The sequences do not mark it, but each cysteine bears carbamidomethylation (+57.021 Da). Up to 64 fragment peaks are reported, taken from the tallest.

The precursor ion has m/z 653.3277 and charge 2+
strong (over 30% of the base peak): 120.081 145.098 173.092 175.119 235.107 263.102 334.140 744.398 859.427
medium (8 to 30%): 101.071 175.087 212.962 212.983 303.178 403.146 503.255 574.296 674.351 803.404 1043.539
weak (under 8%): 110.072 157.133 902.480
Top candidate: DFALDGIAAEQR
Confidence in the match: 99%
Molecular formula: C56H88N16O20 | Theoretical neutral mass: 1304.6361 Da | Matched intensity: 67% | Cleavages seen: 8 of 11
Assignments:
101.071: imm. Q
120.081: imm. F
175.119: y1
235.107: a2
263.102: b2
303.178: y2
334.140: b3
503.255: y4
574.296: y5
744.398: y7
859.427: y8
1043.539: y10

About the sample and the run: The material is from Microbacterium sp. LEw-1055. The sample: strain: Viu22. Proteolysis was carried out with trypsin. MS/MS acquired on Q Exactive HF.